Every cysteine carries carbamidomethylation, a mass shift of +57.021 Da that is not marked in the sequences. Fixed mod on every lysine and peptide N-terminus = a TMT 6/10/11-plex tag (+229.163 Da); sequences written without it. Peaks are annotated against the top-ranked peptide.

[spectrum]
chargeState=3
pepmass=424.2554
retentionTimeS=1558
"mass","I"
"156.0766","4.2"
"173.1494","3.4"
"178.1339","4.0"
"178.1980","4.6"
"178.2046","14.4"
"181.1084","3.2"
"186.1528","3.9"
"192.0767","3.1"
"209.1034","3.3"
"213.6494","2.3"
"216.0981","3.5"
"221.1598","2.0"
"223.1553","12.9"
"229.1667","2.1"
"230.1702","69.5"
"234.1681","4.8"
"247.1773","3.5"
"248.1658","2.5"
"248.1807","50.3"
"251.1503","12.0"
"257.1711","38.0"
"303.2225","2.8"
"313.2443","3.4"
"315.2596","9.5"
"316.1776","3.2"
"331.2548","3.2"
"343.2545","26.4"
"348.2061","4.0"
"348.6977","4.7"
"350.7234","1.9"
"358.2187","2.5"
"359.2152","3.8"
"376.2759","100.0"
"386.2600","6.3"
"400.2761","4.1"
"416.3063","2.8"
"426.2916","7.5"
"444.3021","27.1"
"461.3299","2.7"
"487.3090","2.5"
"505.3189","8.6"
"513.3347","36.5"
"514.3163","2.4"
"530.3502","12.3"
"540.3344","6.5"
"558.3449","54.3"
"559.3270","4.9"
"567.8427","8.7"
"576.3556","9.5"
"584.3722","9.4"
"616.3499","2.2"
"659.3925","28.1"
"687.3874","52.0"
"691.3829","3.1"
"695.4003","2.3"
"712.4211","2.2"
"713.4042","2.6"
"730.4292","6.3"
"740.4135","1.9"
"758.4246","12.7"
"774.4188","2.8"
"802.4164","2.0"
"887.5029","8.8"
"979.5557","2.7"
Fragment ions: 376.2759 y1 +K | 513.3347 y2 +H | 257.1711 y2++ | 584.3722 y3 +A | 343.2545 b1 +L | 444.3021 b2 +T | 558.3449 b3 +N | 687.3874 b4 +E | 758.4246 b5 +A | 695.4003 y4-H2O | 348.2061 y4-H2O++ | 348.6977 y4-NH3++ | 426.2916 b2-H2O | 540.3344 b3-H2O | 740.4135 b5-H2O | 315.2596 a1 | 416.3063 a2 | 530.3502 a3 | 659.3925 a4 | 730.4292 a5 | 181.1084 internal AH-CO | 209.1034 internal AH | 216.0981 internal TN | 230.1702 intact tag
Proposed peptides:
1) LTNEAHK | confident
Formula: C50[13C]8H97N13[15N]2O16
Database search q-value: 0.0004
Organism: Mus musculus

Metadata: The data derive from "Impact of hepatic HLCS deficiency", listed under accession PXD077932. This one is from Mus musculus. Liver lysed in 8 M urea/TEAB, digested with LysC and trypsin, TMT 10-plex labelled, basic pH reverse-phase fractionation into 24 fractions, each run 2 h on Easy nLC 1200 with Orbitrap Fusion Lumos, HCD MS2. The proteins underwent trypsin digestion. Instrument used: Orbitrap Fusion Lumos. Fragmentation used: HCD.